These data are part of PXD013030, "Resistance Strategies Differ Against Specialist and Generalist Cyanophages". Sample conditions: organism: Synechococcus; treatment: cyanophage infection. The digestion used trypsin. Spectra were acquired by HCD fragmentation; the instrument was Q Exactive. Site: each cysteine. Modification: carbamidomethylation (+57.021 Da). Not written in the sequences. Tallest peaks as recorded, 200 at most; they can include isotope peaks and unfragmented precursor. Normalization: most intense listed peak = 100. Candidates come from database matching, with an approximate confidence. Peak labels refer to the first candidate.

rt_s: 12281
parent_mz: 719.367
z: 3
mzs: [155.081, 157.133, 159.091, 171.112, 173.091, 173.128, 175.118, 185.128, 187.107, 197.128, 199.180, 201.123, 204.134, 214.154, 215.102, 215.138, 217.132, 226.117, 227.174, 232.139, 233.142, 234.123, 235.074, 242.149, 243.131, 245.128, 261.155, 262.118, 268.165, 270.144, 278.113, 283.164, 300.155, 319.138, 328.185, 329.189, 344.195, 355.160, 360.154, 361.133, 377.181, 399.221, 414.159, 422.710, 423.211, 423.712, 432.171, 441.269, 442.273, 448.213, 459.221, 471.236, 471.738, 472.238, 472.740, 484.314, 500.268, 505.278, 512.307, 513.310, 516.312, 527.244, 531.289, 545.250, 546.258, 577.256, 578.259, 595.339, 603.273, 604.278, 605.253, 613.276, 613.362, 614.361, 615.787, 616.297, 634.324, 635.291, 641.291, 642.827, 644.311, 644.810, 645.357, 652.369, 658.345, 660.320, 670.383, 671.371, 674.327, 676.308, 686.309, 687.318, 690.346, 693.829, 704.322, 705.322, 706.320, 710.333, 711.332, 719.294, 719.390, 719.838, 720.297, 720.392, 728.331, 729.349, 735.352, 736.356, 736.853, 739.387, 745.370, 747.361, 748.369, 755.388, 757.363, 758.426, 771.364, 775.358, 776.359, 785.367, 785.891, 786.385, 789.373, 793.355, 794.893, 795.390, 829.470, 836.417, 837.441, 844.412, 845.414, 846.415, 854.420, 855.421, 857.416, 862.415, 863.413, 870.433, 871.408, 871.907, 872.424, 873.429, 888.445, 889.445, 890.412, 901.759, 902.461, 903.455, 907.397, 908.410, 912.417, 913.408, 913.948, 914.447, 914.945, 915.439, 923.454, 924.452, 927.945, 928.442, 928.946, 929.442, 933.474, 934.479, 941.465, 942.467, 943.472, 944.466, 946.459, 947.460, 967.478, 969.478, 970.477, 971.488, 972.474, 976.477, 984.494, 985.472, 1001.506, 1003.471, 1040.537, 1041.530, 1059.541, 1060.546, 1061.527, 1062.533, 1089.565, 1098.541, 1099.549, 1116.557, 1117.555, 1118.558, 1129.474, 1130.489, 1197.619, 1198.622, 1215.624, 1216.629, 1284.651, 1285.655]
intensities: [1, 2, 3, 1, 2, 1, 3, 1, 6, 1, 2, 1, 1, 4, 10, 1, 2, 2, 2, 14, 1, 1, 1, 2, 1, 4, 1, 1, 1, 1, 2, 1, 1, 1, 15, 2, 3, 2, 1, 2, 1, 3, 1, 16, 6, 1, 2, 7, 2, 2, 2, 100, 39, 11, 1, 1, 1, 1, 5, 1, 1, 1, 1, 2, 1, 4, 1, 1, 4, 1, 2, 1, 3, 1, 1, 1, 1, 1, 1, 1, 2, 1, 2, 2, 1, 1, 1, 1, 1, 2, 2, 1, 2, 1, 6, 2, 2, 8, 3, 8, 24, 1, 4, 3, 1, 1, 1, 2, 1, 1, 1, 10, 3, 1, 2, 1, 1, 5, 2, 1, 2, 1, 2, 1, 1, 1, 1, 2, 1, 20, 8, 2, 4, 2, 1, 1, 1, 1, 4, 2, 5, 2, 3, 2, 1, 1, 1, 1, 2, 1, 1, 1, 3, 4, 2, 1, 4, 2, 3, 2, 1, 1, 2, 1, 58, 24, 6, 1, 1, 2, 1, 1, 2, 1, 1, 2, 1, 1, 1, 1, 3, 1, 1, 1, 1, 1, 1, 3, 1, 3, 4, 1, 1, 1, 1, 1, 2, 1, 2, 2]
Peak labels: -
Top candidate: none found